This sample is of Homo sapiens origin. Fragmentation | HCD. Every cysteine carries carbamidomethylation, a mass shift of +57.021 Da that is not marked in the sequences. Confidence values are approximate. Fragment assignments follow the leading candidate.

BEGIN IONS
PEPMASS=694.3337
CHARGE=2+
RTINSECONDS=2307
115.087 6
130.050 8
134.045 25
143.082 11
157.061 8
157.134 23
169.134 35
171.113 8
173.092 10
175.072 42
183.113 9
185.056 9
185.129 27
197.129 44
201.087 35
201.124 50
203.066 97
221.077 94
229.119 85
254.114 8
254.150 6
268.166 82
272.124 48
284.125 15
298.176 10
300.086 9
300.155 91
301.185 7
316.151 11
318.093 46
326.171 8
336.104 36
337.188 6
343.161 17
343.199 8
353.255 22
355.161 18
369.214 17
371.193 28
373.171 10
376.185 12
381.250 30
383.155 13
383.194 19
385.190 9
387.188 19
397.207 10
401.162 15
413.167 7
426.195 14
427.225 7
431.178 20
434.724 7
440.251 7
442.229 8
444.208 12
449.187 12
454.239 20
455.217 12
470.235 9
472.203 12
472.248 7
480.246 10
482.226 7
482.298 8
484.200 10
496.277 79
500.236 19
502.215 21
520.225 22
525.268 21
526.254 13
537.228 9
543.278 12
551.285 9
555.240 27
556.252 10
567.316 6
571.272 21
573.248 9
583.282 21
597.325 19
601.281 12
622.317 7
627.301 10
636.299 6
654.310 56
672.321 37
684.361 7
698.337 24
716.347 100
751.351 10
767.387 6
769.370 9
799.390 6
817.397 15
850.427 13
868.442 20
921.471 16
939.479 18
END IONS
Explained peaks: 716.347 y7, 203.066 y2-H2O, 221.077 y2, 300.155 b3, 229.119 b2, 268.166 int(PVA), 496.277 int(PVALD), 654.310 b7-H2O, 201.124 a2, 272.124 int(EAA), 318.093 y3-H2O, 197.129 int(PV), 672.321 b7, 336.104 y3, 201.087 int(EA), 169.134 int(PV-CO), 381.250 int(PVAL), 371.193 b4, 185.129 int(AL), 134.045 y1, 698.337 y7-H2O, 157.134 int(AL-CO), 520.225 y5, 571.272 b6, 502.215 y5-H2O, 431.178 y4-H2O, 868.442 b9, 500.236 b5, 387.188 int(ALDS), 939.479 b10, 343.161 int(AAEA), 369.214 int(ATPV), 921.471 b10-H2O, 817.397 y8, 850.427 b9-H2O, 449.187 y4, 543.278 a6, 601.281 y6-H2O, 143.082 int(AA), 316.151 int(LDS), 298.176 int(TPV), 373.171 int(AEAT), 173.092 int(AT), 769.370 b8, 171.113 int(VA), 254.114 int(EAA-H2O), 343.199 a4, 482.226 b5-H2O, 799.390 y8-H2O, 115.087 int(AA-CO)
Hits:
* VEAAEATPVALDSD (0.99)
Formula: C58H94N14O25
Precursor mass error: +1.0 ppm
Order not fixed by the main ion series: V1-E2